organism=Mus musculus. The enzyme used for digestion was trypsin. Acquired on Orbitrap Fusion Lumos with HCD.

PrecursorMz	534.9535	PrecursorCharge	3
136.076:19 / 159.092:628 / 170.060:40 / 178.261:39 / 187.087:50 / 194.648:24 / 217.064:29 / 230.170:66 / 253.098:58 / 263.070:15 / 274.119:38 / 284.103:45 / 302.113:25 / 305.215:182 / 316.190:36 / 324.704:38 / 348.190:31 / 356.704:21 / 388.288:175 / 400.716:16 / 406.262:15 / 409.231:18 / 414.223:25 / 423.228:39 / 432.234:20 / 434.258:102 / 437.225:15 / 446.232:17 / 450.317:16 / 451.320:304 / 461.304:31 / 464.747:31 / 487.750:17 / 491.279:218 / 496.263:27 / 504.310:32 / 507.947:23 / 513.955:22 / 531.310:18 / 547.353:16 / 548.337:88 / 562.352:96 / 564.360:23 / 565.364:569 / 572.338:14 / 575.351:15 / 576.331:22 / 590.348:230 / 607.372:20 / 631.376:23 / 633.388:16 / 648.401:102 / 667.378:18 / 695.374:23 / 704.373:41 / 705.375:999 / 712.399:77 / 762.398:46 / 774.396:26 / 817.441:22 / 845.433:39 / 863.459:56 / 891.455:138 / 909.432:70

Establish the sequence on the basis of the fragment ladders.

Precursor m/z 534.9535 at 3+ works out to 1601.839 Da neutral mass.

y ions read from the C-terminal end; the starting point is water plus a proton (19.018):
y1 451.320: +432.302 = K(+304.21)
y2 565.364: +114.044 = N
y3 712.399: +147.035 = M(+15.99)
Subtracting the last y ion from MH+: 890.45 = a stretch of undetermined residues

b ions, from the N-terminus, starting at a proton (1.007):
b1 434.258: +433.251 = E with the terminal +304.21
b2 491.279: +57.021 = G
b3 590.348: +99.069 = V
b4 705.375: +115.027 = D
b5 891.455: +186.080 = W
Delta (MH+ - H2O - last b): 693.38 = a stretch of undetermined residues

Peptide matched to the spectrum: (tmtpro)-EGVDWM(ox)NK(tmtpro), computed mass 1601.837 Da.

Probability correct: 99%
Peak labels: 451.32 = y1 +K(tmtpro) | 565.36 = y2 +N | 712.40 = y3 +M(ox) | 356.70 = y3^2+ | 434.26 = b1 +(tmtpro)-E | 491.28 = b2 +G | 590.35 = b3 +V | 705.38 = b4 +D | 891.46 = b5 +W | 547.35 = y2-18 | 548.34 = y2-17 | 648.40 = y3-64 | 695.37 = y3-17 | 324.70 = y3-64^2+ | 348.19 = y3-17^2+ | 572.34 = b3-18 | 406.26 = a1 | 562.35 = a3 | 863.46 = a5 | 274.12 = DW-28 internal | 302.11 = DW internal | 159.09 = imm. W | 305.22 = tag ion